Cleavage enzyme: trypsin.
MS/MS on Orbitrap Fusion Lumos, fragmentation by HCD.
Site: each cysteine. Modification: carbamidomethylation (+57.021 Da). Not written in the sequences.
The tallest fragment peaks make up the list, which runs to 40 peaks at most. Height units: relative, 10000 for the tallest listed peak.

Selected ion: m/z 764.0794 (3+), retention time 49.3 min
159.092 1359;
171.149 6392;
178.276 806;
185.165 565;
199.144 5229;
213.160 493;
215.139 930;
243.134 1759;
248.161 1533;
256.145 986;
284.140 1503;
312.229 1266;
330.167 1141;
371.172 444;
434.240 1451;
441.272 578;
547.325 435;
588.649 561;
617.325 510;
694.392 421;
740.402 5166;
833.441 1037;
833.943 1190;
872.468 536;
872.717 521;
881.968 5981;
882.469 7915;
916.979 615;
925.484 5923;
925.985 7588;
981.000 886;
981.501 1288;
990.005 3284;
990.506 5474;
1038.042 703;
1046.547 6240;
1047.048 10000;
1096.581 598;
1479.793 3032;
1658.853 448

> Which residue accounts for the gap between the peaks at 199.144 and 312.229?
The two peaks differ by 113.085; this matches leucine or isoleucine (L/I), residue mass 113.084.

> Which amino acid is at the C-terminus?
K, that is, lysine.

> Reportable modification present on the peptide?
No reportable modification.

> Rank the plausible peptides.
- VVLESPWPSSTRSGIFLWTK, probability 99%

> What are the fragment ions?
y18^2 M+1 at 1047.048, y15^2 M+1 at 882.469, y16^2 M+1 at 925.985, a2 at 171.149, y18^2 at 1046.547, y15^2 at 881.968, y16^2 at 925.484, y17^2 M+1 at 990.506, b2 at 199.144, y13^2 at 740.402, y17^2 at 990.005, y13 at 1479.793, internal-LE at 243.134, y2 at 248.161, internal-PW at 284.140, y3 at 434.240, imm(W) at 159.092, y17-NH3^2 at 981.501, b3 at 312.229, y14^2 M+1 at 833.943, internal-LES at 330.167, y14^2 at 833.441, internal-PW-CO at 256.145, internal-LE-CO at 215.139, y17-H2O^2 at 981.000, y18-NH3^2 at 1038.042, y16-NH3^2 at 916.979, b4 at 441.272, internal-VL-CO at 185.165, internal-VL at 213.160, internal-SPW at 371.172, y4 at 547.325, y5 at 694.392